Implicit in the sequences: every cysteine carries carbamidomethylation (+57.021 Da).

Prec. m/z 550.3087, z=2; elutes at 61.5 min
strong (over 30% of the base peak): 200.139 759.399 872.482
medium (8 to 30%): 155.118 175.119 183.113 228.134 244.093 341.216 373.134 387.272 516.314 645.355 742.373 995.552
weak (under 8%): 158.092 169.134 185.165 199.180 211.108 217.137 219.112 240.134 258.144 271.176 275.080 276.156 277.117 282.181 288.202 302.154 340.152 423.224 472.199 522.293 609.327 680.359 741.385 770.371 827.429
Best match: NLINEEVLR (0.99)
Formula: C47H82N14O16; Calculated mass: 1098.6033 Da; Bond coverage: 7 of 8; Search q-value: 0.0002; Order not shown by the fragments: N1-L2
Assignments: y1-NH3 at 158.092, y1 at 175.119, a2 at 200.139, b2-NH3 at 211.108, b2 at 228.134, internal-NE at 244.093, y2-NH3 at 271.176, y2 at 288.202, b3 at 341.216, internal-NEE at 373.134, y3 at 387.272, y4 at 516.314, y5 at 645.355, y6-H2O at 741.385, y6-NH3 at 742.373, y6 at 759.399, y7 at 872.482

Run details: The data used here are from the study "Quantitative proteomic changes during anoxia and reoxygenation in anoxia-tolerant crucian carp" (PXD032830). The study asks how the proteome of the anoxia-tolerant crucian carp responds to anoxia and reoxygenation. Brain, heart and liver from fish kept in normoxia, five days of anoxia, or five days of anoxia plus one day of reoxygenation (six fish per group) were analysed by label-free proteomics. The sample: organism: Carassius carassius. Peptides were generated by digestion with trypsin. The instrument used was Q Exactive.